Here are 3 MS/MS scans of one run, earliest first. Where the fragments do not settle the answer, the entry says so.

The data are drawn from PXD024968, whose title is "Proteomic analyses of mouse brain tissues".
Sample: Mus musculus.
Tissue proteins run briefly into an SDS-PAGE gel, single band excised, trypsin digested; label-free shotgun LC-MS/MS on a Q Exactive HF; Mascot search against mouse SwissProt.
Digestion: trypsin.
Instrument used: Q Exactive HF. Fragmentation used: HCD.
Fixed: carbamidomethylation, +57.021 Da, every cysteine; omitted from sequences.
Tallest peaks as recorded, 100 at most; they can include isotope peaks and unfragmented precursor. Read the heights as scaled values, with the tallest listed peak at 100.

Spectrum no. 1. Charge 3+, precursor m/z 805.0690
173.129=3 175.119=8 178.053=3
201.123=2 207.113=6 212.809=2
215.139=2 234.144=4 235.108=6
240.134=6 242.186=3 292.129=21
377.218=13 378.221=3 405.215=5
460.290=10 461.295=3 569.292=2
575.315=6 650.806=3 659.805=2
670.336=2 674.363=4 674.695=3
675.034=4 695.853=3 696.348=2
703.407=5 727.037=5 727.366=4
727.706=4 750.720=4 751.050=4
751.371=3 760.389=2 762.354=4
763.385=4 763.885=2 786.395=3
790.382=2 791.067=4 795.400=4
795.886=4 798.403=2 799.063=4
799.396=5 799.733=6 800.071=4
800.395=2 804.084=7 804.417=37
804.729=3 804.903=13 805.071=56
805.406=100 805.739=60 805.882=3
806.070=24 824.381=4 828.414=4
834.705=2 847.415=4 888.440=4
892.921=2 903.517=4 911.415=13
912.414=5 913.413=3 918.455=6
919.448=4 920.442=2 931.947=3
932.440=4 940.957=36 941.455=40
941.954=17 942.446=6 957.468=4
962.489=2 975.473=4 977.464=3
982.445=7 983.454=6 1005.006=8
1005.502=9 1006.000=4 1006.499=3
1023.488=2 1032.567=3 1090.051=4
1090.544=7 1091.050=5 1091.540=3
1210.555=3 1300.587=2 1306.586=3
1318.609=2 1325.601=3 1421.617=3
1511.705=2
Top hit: YAGLKPEELPTCESLKDTIAR and a sodium ion in place of a proton (+21.982 Da), position not fixed by the fragments (0.90)
Source protein: Phosphoglycerate mutase 2 (Pgam2, O70250) | Residues: 142-162
Peak assignments:
y1+ 175.119
a2+ 207.113
b2+ 235.108
b3+ 292.129
a4+ 377.218
a4+ M+1 378.221
b4+ 405.215
y4+ 460.290
y4+ M+1 461.295
y5+ 575.315
y12++ 695.853
y6+ 703.407
y19+++ 727.037
y19+++ M+1 727.366
y19+++ M+2 727.706
y20+++ 750.720
y20+++ M+1 751.050
b7-H2O+ 763.385
parent-H2O+++ 799.063
parent-H2O+++ M+1 799.396
parent-H2O+++ M+2 799.733
parent-H2O+++ M+3 800.071
parent+++ 805.071
parent+++ M+1 805.406
parent+++ M+2 805.739
parent+++ M+3 806.070
y8+ 903.517
y16-H2O++ 931.947
y16++ 940.957
y16++ M+1 941.455
y16++ M+2 941.954
b17++ 977.464
y17++ 1005.006
y17++ M+1 1005.502
y17++ M+2 1006.000
y17++ M+3 1006.499
y9+ 1032.567
y19++ 1090.051
y19++ M+1 1090.544
y19++ M+2 1091.050

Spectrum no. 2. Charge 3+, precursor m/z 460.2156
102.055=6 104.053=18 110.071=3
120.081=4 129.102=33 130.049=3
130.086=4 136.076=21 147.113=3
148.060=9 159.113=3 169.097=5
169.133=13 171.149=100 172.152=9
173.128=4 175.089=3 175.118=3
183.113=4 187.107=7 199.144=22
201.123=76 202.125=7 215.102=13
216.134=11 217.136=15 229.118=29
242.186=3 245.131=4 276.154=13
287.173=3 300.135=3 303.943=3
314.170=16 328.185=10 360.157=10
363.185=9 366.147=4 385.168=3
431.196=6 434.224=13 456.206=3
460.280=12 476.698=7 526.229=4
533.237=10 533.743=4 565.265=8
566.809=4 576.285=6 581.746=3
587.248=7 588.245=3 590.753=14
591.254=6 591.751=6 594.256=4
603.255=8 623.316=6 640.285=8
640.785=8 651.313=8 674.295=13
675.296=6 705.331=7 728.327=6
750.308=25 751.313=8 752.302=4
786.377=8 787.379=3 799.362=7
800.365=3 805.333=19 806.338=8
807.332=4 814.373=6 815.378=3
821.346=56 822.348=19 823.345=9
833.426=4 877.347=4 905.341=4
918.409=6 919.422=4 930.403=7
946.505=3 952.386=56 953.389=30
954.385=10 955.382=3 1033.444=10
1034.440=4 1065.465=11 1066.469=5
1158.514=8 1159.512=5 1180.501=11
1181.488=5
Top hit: not identified

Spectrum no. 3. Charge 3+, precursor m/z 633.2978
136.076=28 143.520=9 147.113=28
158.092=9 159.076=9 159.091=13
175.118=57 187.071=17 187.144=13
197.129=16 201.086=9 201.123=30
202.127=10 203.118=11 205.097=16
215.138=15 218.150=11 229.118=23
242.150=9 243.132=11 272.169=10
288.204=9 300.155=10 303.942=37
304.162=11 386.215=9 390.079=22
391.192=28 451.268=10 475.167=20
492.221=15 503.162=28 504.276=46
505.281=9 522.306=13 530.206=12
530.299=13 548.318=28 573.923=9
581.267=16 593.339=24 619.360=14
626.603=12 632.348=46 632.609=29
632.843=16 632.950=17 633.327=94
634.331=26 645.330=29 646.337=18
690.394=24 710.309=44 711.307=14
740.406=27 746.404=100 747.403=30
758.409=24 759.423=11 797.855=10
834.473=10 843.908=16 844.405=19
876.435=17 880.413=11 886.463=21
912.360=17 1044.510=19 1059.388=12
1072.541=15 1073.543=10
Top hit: FGVEQDVDM(ox)VFASFIR + a sodium ion in place of a proton (+21.982 Da) (site open) (0.90)
Source protein: Pyruvate kinase PKM (Pkm, P52480) | Residues: 231-246
Peak assignments:
y1-NH3+ 158.092
y1+ 175.118
b2+ 205.097
y2+ 288.204
b3+ 304.162
y4+ 522.306
y5+ 593.339
y6+ 740.406
y13++ 797.855
b8+ 912.360
b9+ 1059.388